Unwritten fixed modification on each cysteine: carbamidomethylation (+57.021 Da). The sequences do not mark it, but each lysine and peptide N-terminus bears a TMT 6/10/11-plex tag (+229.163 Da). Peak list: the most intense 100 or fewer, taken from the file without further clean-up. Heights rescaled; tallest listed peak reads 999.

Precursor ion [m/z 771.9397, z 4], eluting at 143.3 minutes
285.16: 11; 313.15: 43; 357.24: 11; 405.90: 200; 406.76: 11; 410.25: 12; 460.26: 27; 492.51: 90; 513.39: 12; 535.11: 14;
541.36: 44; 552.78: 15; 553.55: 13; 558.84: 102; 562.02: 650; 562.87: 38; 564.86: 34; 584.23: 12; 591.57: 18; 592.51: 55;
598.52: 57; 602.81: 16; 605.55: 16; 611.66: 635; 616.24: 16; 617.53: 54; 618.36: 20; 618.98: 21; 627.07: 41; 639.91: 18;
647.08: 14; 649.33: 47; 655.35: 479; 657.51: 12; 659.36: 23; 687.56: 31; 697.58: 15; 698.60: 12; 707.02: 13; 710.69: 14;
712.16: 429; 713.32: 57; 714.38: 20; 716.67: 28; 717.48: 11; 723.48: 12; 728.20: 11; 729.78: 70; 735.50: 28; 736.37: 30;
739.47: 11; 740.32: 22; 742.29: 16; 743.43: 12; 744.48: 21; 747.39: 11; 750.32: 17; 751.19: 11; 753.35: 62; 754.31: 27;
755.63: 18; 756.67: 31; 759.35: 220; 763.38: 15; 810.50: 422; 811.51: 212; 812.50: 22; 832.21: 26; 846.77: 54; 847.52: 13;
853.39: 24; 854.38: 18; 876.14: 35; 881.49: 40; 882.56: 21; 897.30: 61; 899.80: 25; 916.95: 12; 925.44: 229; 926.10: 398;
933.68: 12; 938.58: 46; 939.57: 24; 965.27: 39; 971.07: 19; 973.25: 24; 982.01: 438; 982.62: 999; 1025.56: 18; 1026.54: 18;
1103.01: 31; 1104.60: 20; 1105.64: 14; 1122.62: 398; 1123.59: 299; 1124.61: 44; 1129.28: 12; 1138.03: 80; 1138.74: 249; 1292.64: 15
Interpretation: RPASTAGLPTAGLPTATGLPSGAPPGVATIR
Reliability: very strong, 99%
Could also be: none found
Mods: only the fixed ones
Chemical formula: C133[13C]4H231N38[15N]O41
Bond coverage: 12 of 30
From protein: Protein MTSS 2 (MTSS2, Q765P7)
Protein's organism: Homo sapiens
Observed mass: 3083.730 Da
Residues the ladder does not order: R1-L8, P9-A11, P14-A16, P20-S21, P24-V27, A28-R31
Matched peaks:
y4 460.26
y8 810.50
y8(2+) 405.90
y9 881.49
y10 938.58
y12 1122.62
y12(2+) 562.02
y18(2+) 832.21
b8(2+) 492.51
b11(2+) 627.07
b12(2+) 655.35
b13(2+) 712.16
b16(2+) 846.77
b17(2+) 897.30
b18(2+) 925.44
b19(2+) 982.01
b7-NH3 853.39
y8 isotope 811.51
y9 isotope 882.56
y10 isotope 939.57
y12 isotope 1123.59

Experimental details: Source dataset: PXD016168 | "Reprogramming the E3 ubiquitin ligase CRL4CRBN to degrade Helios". Species of origin: Homo sapiens. The proteins had been digested by trypsin. Fragmentation was carried out by CID, with Orbitrap Fusion Lumos as the instrument. Fragment m/z values are accurate only to about 0.5.